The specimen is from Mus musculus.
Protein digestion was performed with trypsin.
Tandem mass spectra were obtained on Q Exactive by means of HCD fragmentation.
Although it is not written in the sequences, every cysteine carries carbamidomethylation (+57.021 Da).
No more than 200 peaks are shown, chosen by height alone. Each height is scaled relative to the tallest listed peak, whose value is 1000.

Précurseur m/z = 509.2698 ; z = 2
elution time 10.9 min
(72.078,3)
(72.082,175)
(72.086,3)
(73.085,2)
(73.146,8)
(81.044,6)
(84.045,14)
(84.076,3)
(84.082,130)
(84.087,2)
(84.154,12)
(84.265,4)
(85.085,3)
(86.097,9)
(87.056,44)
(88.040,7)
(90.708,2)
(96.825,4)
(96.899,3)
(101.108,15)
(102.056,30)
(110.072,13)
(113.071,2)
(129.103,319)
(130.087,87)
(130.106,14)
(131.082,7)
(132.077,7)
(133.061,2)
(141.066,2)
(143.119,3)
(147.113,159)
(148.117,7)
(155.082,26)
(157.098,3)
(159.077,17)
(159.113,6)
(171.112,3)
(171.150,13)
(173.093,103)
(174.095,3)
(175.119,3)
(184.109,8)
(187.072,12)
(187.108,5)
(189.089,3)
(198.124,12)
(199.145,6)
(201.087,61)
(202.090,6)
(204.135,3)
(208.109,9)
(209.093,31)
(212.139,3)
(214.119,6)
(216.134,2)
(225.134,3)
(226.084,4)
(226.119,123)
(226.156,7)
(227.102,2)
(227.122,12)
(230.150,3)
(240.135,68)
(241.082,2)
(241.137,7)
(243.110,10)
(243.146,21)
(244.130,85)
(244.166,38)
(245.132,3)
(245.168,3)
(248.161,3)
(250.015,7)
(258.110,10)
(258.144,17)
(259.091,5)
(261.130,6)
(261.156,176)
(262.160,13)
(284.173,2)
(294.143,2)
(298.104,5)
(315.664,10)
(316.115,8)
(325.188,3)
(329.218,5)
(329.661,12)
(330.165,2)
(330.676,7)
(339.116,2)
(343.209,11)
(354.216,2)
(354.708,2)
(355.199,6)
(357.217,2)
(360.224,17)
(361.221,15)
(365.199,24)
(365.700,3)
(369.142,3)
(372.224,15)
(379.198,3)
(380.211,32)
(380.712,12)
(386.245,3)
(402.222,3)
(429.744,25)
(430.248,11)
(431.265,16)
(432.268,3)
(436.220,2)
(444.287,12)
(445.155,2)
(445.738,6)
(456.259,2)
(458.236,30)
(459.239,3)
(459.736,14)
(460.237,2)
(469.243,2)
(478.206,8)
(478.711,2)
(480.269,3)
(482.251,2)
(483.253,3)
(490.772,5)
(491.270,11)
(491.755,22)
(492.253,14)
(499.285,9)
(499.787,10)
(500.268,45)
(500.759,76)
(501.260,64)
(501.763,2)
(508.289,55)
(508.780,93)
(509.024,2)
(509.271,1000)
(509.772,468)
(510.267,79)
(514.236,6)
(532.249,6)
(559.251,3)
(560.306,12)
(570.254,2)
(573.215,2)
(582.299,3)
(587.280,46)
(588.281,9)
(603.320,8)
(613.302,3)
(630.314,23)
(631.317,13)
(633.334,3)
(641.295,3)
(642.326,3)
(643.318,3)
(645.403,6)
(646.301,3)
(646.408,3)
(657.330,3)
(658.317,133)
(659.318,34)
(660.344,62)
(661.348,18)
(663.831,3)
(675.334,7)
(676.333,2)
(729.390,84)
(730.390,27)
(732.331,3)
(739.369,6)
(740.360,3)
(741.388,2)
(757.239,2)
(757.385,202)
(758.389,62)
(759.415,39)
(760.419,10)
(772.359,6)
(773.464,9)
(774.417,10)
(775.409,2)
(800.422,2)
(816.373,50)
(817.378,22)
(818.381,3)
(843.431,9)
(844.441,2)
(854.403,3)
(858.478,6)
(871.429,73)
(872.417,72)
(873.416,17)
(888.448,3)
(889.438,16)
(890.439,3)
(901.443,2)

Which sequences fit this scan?
1. VSRDEAVNK: 0.99

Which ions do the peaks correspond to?
immonium V = 72.082, immonium V isotope = 73.085, immonium E-H2O = 84.045, immonium K-NH3 = 84.082, immonium N = 87.056, immonium D = 88.040, immonium K = 101.108, immonium E = 102.056, y1-H2O = 129.103, y1-NH3 = 130.087, y1-H2O isotope = 130.106, internal AV-CO = 143.119, y1 = 147.113, y1 isotope = 148.117, a2 = 159.113, internal AV = 171.112, internal EA-CO = 173.093, internal EA-CO isotope = 174.095, b2 = 187.108, internal EA = 201.087, internal EA isotope = 202.090, internal VN = 214.119, y4 2+ = 216.134, y2-H2O = 243.146, y2-NH3 = 244.130, y2-NH3 isotope = 245.132, y2 = 261.156, y2 isotope = 262.160, b5 2+ = 294.143, internal DEA-H2O = 298.104, internal DEA = 316.115, b6 2+ = 329.661, b6 2+ isotope = 330.165, b3 = 343.209, y3 = 360.224, b7 2+ = 379.198, y4 = 431.265, y4 isotope = 432.268, b8 2+ = 436.220, b4 = 458.236, b4 isotope = 459.239, y8 2+ = 459.736, y8 2+ isotope = 460.237, prec-H2O 2+ = 500.268, prec-NH3 2+ = 500.759, prec-NH3 2+ isotope = 501.260, prec-NH3 2+ 2nd isotope = 501.763, prec 2+ = 509.271, prec 2+ isotope = 509.772, y5 = 560.306, b5-NH3 = 570.254, b5 = 587.280, b5 isotope = 588.281, b6-NH3 = 641.295, b6 = 658.317, b6 isotope = 659.318, y6 = 675.334, y6 isotope = 676.333, a7 = 729.390, a7 isotope = 730.390, b7-H2O = 739.369, b7-NH3 = 740.360, b7 = 757.385, b7 isotope = 758.389, a8 = 843.431, a8 isotope = 844.441, b8-NH3 = 854.403, b8 = 871.429, y8-NH3 = 901.443

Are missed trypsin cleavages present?
Missed sites: 1, after R3.

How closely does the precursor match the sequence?
Calculation gives m/z 509.2698, hence an error of 0.0 ppm.

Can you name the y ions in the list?
y1, y2, y3, y4, y5, y6 and y8.